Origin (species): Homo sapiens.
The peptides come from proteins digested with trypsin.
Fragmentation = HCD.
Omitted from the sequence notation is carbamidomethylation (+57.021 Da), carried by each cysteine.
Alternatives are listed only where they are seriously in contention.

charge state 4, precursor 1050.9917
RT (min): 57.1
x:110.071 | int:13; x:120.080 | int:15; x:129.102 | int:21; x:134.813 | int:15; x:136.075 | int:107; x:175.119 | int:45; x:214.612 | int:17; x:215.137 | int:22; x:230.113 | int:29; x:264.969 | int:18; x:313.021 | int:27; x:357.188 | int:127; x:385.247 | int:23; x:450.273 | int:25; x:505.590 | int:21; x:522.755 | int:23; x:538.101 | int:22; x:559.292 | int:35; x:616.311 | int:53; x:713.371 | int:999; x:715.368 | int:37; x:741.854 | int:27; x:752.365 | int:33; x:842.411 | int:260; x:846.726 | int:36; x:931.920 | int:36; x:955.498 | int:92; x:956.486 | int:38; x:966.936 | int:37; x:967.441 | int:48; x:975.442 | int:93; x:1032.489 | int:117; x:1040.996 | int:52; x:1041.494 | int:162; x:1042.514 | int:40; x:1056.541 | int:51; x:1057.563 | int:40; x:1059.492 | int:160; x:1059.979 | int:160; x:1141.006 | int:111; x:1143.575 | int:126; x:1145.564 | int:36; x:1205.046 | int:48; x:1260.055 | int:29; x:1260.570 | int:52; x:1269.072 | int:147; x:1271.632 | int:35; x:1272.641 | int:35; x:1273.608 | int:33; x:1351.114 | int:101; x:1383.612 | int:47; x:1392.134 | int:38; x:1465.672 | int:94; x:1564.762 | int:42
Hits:
- ETMNPHDIVQDAIHNFSPAYQQYTQQSTLEPGPTWR via the M+1 peak, 90%
Modified residues: none; Formula: C185H271N51O60S; Calculated mass: 4198.9443 Da; Explained intensity: 69%; From protein: Transmembrane protein 184B (TMEM184B, Q9Y519); Measured neutral mass: 4199.938 Da (M+1 peak)
Matched peaks: y6 713.371, y7 842.411, b19²⁺ 1059.492, b22²⁺ 1269.072, y6²⁺ 357.188, y10 1143.575, b20²⁺ 1141.006, immonium Y 136.075, b17²⁺ 975.442, y8 955.498, y5 616.311, b22-NH3²⁺ 1260.570, y9 1056.541, b17-NH3²⁺ 13C 967.441, b21²⁺ 1205.046, y1 175.119, b24-H2O²⁺ 1392.134, b17-NH3²⁺ 966.936, b16²⁺ 931.920, y11 13C 1272.641, y11 1271.632, y4 559.292, b22-H2O²⁺ 1260.055, int(TQ) 230.113, int(TL) 215.137, immonium F 120.080, immonium H 110.071